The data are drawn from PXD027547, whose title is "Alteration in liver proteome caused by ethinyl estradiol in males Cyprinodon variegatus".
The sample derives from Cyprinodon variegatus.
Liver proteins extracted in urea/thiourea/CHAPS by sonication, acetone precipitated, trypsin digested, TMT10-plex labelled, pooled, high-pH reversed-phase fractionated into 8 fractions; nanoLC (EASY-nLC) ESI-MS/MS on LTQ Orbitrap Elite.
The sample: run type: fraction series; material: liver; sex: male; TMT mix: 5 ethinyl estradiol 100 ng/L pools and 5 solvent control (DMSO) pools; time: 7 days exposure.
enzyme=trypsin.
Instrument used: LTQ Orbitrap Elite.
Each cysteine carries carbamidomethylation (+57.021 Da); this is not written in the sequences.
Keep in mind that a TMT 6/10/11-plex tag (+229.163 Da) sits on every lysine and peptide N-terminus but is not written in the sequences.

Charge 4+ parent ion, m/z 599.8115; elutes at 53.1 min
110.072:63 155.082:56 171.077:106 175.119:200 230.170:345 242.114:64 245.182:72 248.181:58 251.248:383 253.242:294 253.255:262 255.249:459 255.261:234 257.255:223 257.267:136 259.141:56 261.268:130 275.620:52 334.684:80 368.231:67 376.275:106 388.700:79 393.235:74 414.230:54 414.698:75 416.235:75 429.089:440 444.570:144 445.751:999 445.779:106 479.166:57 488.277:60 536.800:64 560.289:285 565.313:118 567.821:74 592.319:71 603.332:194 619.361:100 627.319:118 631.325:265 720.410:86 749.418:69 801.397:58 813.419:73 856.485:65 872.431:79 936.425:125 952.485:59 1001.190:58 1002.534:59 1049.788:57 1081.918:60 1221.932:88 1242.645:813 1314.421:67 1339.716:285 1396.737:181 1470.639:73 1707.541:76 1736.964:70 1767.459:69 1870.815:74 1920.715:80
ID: GESGAP(ox)GAQGPP(ox)GPAGEEGKR (70%)
Neutral mass: 2395.217 Da
Interpreted peaks:
y1+: 175.119
whole tag: 230.170
internal-GAP(ox): 242.114
b2+: 416.235
y7++: 488.277
y8++: 536.800
b4+: 560.289
y9++: 565.313
a5+: 603.332
b5+: 631.325
b7+: 801.397
b8+: 872.431
y11+: 1339.716
y12+: 1396.737